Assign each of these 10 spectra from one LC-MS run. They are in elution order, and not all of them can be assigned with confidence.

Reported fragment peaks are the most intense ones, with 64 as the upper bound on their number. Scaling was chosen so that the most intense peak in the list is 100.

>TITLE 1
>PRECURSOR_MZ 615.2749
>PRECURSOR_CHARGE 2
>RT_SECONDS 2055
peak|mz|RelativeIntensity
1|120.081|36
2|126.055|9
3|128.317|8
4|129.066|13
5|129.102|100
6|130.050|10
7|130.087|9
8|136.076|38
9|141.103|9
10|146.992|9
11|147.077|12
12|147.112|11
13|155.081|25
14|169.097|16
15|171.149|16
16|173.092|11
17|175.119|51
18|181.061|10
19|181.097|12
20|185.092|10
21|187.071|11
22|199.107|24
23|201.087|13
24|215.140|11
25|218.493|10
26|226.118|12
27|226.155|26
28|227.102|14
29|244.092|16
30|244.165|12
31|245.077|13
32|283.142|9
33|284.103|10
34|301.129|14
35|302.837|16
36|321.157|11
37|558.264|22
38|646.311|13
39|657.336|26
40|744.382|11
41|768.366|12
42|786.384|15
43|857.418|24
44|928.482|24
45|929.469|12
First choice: GADEAEVGYYR (confidence 0.99)
Annotation:
129.066	b2+
136.076	imm(Y)
175.119	y1+
244.092	b3+
321.157	y2-NH3+
558.264	y4+
657.336	y5+
768.366	y6-H2O+
786.384	y6+
857.418	y7+

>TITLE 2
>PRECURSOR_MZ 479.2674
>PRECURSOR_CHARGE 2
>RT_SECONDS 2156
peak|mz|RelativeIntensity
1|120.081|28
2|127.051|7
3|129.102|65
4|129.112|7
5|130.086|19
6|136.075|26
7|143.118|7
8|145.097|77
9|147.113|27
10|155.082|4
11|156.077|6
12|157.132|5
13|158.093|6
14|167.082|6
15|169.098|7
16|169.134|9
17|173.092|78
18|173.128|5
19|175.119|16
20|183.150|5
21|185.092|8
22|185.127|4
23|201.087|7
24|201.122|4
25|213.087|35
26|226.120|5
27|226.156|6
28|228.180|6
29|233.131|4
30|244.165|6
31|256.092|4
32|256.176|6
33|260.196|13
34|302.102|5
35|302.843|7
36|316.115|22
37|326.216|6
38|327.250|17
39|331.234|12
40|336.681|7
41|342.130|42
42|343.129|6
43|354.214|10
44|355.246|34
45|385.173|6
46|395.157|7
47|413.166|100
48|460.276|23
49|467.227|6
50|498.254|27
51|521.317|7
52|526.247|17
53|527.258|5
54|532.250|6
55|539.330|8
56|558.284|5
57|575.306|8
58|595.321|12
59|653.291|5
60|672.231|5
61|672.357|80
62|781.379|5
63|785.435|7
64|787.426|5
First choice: TAIPDEAIK (confidence 0.50); or TAIPEDAIK (confidence 0.45)
Annotation for the first candidate:
129.102	y1-H2O+
130.086	y1-NH3+
145.097	a2+
147.113	y1+
155.082	b2-H2O+
173.092	b2+
260.196	y2+
316.115	DEA internal
331.234	y3+
336.681	y6++
342.130	PDE internal
413.166	PDEA internal
460.276	y4+
498.254	b5+
526.247	PDEAI internal
558.284	y5-NH3+
575.306	y5+
672.357	y6+
785.435	y7+

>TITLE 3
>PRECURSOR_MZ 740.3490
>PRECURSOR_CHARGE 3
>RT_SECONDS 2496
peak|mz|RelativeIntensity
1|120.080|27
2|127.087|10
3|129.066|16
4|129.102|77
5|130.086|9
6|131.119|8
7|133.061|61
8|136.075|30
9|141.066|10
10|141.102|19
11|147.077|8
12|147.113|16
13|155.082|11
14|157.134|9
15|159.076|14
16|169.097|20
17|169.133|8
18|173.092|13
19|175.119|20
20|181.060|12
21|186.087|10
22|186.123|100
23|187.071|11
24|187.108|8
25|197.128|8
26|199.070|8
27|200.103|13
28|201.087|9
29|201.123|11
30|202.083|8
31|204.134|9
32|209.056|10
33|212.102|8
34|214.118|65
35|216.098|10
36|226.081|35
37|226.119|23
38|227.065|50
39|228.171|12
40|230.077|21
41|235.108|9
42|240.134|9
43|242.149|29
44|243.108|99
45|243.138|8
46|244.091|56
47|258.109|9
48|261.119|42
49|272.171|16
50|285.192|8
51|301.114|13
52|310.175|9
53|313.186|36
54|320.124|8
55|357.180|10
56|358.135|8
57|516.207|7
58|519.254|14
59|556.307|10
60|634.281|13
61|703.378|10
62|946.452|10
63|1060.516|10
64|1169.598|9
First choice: NVVKDFGADNTGQNDAAGAIQN (confidence 0.90)
Annotation:
120.080	imm(F)
133.061	y1+
186.123	a2+
200.103	AAG internal
214.118	b2+
242.149	GAI internal
243.108	y2-H2O+
244.091	y2-NH3+
258.109	DAA internal
261.119	y2+
285.192	a3+
301.114	ADN internal
313.186	b3+
320.124	DFG internal
357.180	y3-NH3+
358.135	QND internal
556.307	b5+
703.378	b6+
946.452	b9+
1060.516	b10+

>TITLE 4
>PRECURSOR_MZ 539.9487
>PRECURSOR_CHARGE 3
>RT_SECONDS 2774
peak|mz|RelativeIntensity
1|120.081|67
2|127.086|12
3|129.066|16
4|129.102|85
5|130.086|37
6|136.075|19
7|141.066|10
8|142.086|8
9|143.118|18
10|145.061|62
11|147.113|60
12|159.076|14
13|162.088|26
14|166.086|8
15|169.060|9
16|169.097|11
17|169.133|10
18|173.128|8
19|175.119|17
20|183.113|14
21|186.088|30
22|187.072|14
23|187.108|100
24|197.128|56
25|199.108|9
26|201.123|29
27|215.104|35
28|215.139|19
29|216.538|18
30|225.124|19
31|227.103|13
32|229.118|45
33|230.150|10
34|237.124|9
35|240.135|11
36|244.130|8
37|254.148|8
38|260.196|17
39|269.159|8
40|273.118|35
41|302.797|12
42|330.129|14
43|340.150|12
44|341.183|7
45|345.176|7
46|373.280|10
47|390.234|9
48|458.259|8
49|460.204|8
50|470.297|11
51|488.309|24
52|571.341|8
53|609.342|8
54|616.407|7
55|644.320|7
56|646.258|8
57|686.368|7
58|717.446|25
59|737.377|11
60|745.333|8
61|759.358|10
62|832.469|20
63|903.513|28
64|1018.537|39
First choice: SGQLDVDADTKDLLK (confidence 0.99)
Annotation:
129.102	y1-H2O+
130.086	y1-NH3+
145.061	b2+
147.113	y1+
260.196	y2+
273.118	b3+
330.129	DVD internal
345.176	DTK internal
373.280	y3+
458.259	TKDL internal
460.204	DTKD internal
470.297	y4-H2O+
488.309	y4+
616.407	y5+
717.446	y6+
832.469	y7+
903.513	y8+
1018.537	y9+

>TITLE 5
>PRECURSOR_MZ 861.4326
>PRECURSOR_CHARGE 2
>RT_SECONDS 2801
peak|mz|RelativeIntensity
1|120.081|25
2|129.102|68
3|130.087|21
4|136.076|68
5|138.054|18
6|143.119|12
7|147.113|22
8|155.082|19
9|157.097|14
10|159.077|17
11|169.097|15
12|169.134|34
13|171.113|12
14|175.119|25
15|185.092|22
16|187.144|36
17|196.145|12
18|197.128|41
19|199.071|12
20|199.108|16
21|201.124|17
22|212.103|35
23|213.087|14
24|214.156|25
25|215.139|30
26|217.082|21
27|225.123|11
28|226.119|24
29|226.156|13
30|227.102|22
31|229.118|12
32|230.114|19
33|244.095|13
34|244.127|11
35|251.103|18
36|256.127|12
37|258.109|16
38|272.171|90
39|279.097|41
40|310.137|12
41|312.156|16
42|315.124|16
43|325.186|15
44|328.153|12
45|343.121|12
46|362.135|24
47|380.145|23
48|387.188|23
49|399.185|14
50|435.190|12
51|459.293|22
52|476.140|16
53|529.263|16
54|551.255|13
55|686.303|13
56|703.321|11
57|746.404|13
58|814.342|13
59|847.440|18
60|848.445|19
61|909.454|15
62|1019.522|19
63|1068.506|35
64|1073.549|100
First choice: YDTLGVPETASEAQLK (confidence 0.90)
Annotation:
129.102	y1-H2O+
130.087	y1-NH3+
136.076	imm(Y)
147.113	y1+
251.103	a2+
279.097	b2+
362.135	b3-H2O+
380.145	b3+
387.188	DTLG internal
399.185	PETA internal
459.293	y4+
746.404	y7+
1073.549	y10+

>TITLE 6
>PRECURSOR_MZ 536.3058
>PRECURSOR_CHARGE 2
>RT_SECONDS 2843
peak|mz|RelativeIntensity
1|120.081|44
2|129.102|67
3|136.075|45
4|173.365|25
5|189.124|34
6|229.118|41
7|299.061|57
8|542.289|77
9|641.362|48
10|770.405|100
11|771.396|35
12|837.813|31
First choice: KEAGGVVELVA (confidence 0.90)
Annotation:
189.124	y2+
229.118	VE internal
542.289	b6+
641.362	b7+
770.405	b8+

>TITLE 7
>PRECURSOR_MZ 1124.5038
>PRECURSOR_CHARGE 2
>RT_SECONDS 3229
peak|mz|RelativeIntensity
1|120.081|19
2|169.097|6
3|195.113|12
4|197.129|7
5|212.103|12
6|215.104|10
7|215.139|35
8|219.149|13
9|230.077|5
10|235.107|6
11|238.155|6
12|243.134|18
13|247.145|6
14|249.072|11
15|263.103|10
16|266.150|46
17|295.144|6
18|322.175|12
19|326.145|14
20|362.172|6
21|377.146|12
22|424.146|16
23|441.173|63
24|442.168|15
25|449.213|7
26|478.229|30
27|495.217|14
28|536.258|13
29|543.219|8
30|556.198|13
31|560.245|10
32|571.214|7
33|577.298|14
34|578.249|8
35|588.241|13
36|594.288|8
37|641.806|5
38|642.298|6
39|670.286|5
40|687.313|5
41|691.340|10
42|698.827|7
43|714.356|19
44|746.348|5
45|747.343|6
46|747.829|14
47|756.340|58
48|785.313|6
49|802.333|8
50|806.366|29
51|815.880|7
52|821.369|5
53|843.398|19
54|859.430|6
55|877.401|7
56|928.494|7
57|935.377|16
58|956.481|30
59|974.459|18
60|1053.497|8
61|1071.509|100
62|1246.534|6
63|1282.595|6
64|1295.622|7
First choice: ELPPAPDVHELDPNNDFVDD (confidence 0.55)
Annotation:
120.081	imm(F)
215.139	a2+
243.134	b2+
249.072	y2+
322.175	b3-H2O+
495.217	y4+
877.401	b16++
928.494	a9+
935.377	y8+
956.481	b9+
1295.622	b12-H2O+

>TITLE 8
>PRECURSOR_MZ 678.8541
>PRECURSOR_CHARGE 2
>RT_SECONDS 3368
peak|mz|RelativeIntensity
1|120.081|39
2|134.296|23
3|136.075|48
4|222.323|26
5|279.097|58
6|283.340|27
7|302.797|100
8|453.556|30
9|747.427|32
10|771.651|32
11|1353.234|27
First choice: YDAFLASDTLIK (confidence 0.60)
Annotation:
120.081	imm(F)
136.075	imm(Y)
279.097	b2+
747.427	y7+

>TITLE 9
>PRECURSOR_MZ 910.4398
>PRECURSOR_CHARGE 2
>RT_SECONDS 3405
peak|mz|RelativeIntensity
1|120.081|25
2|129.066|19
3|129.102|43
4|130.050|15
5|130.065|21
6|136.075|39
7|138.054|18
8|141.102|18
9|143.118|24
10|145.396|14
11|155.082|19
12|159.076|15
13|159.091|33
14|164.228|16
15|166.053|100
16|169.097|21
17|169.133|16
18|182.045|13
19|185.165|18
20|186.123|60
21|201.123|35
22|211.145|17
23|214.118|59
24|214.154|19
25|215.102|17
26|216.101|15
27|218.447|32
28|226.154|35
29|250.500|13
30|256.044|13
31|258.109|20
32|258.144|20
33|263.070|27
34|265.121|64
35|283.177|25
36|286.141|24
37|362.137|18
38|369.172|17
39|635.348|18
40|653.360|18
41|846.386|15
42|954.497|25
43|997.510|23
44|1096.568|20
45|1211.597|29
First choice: EQGPKIWSAVDMVNVM(ox) (confidence 0.90)
Annotation:
159.091	imm(W)
166.053	y1+
201.123	y2-CH4SO+
258.109	b2+
258.144	SAV internal
265.121	y2+
283.177	GPK internal
286.141	AVD internal
362.137	y3-NH3+
635.348	b6-H2O+
653.360	b6+
997.510	b9+
1096.568	b10+
1211.597	b11+

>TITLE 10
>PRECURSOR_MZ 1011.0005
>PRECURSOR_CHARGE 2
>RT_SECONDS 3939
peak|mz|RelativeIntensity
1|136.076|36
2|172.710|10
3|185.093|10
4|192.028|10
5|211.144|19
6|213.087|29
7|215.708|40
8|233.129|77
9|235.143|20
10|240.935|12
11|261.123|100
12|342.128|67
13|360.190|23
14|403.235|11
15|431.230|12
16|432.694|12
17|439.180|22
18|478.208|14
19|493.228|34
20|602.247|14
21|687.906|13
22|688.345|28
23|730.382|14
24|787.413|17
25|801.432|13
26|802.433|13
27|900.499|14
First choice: IPIGYWAVSSLPDEPYVD (confidence 0.80)
Annotation:
136.076	imm(Y)
211.144	b2+
493.228	y4+
730.382	b6+
801.432	b7+
900.499	b8+

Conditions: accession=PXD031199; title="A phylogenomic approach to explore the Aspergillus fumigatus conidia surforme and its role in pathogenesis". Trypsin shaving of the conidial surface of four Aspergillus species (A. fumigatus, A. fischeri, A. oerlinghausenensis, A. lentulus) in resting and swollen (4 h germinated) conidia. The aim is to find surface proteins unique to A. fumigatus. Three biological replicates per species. The sample: material: conidial surface peptides (trypsin shaving); medium: potato dextrose agar. Digest: trypsin. The spectra were recorded on Q Exactive HF.